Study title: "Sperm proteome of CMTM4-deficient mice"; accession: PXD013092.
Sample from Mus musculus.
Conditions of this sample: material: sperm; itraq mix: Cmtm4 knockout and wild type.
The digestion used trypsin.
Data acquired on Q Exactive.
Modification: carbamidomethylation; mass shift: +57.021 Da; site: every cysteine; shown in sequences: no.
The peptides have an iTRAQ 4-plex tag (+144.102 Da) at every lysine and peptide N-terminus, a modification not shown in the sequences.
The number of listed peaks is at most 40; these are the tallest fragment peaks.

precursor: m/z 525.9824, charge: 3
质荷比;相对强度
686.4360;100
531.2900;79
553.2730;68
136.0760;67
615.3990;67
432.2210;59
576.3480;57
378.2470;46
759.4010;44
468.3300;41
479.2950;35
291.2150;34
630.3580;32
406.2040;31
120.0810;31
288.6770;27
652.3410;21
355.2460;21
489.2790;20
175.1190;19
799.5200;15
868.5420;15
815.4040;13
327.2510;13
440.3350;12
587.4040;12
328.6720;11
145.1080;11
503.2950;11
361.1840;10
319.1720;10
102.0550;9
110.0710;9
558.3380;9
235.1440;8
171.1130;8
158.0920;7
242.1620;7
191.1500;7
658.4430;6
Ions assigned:
291.2150 → y1 +K
378.2470 → y2 +S
479.2950 → y3 +T
576.3480 → y4 +P
288.6770 → y4^2
242.1620 → b1 +P
355.2460 → b2 +I
468.3300 → b3 +I
615.3990 → b4 +F
686.4360 → b5 +A
799.5200 → b6 +L
558.3380 → y4-H2O
868.5420 → b7-H2O
327.2510 → a2
440.3350 → a3
587.4040 → a4
658.4430 → a5
120.0810 → immonium F
145.1080 → cleaved tag
Candidate peptides:
1. PIIFALSNPTSK	secure
Mods: only the fixed ones | Theoretical neutral mass: 1574.9276 Da | Mass error: -1.4 ppm | Cleavages seen: 10 of 11 | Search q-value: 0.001 | From protein: NADP-dependent malic enzyme (Me1, P06801) | Residues: 401-412 | Measured neutral mass: 1574.925 Da